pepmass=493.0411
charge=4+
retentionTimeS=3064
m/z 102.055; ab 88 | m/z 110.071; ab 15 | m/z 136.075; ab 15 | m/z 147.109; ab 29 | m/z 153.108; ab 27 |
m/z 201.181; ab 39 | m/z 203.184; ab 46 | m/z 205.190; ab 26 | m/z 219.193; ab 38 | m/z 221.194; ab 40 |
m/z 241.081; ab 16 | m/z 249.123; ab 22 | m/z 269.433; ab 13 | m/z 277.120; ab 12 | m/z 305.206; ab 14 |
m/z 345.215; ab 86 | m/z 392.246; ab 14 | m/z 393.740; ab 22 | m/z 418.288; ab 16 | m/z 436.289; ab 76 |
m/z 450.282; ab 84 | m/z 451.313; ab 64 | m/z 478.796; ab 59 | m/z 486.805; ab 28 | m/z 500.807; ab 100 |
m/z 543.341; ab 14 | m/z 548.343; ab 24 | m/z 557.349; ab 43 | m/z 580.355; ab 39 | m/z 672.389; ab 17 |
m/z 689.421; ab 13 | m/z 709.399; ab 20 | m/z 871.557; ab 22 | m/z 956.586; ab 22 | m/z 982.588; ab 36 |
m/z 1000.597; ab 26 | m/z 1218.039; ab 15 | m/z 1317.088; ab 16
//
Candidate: (+304.21)-IRDPLTLFEEK(+304.21) (prob. 99%)
Modified residues: an iTRAQ 8-plex tag on the N-terminus and an iTRAQ 8-plex tag on K11
Elemental formula: C76[13C]14H149N21[15N]2O25
Error: -7.7 ppm
Intensity explained: 52%
Backbone bonds with an ion: 9 of 10
Peptide ends: one end was not made by the enzyme
Residues the ladder does not order: R2-D3
Fragment ions: imm(E) 102.055, b(3)++ 345.215, b(4)++ 393.740, b(1) 418.288, b(5)++ 450.282, y(1) 451.313, b(6)++ 500.807, b(7)-H2O++ 548.343, b(7)++ 557.349, y(2) 580.355, b(3)-NH3 672.389, b(3) 689.421, y(3) 709.399, b(6)-H2O 982.588, b(6) 1000.597

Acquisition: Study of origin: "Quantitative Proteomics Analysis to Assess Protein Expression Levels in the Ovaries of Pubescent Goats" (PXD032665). Sample from Capra hircus. Conditions of this sample: strain: Anhui white goat; material: ovary; itraq mix: prepubertal and pubertal ovaries. The protease here was trypsin. Acquisition instrument: Q Exactive HF.